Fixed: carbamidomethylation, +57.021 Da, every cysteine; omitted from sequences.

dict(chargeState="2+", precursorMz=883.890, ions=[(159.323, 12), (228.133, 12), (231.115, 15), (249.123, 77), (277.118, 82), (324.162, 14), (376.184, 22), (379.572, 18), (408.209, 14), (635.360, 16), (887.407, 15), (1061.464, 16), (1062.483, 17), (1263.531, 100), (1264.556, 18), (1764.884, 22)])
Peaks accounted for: y4 at 408.209, y9 at 887.407, y11 at 1061.464, y13 at 1263.531, b2 at 277.118, b3 at 376.184, a2 at 249.123, int(VQ) at 228.133
Rank 1: EFVQSDSSGYTSASSSK, 0.90
Theoretical neutral mass: 1765.7643 Da; Bonds covered: 6 of 16; Organism: Caenorhabditis elegans; Neutral mass: 1765.765 Da; Residues the ladder does not order: E1-F2, S5-D6, G9-A13, S14-K17

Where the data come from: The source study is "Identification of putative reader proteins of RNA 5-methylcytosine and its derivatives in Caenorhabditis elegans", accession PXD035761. Sample: Caenorhabditis elegans. Sample details: material: whole worm lysate, RNA bait pulldown; time: gravid adult; medium: NGM plates with E. coli HB101. The protease here was trypsin. Spectra were acquired on Q Exactive. The peak lists were processed by MaxQuant, which moves fragments of known charge to their 1+ m/z.